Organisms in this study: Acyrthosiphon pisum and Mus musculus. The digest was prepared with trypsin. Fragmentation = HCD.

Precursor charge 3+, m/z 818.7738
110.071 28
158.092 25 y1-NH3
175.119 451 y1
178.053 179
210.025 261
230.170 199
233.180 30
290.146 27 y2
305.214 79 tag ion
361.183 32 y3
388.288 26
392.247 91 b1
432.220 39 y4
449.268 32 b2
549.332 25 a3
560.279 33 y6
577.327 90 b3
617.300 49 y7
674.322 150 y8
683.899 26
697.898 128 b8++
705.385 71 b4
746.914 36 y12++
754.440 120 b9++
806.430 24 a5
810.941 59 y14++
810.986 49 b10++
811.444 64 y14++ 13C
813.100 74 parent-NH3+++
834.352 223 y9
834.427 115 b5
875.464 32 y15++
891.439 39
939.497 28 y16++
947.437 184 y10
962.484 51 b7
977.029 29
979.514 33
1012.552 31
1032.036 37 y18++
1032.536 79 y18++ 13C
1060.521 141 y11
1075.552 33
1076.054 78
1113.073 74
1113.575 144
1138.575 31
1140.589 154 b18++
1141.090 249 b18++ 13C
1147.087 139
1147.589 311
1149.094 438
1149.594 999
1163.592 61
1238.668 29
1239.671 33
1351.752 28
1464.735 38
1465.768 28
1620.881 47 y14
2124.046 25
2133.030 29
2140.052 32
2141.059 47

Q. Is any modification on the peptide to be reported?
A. Yes: a TMTpro tag on the N-terminus, a TMTpro tag on K8 and carbamidomethylation on C11.

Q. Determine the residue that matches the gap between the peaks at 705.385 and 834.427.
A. It works out to 129.042, which fits glutamate (E) (residue mass 129.043).

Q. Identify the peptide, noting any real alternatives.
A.
1. (tmtpro)-SGQQEGAK(tmtpro)LLC(cam)GGGAAADR (prob. 99%)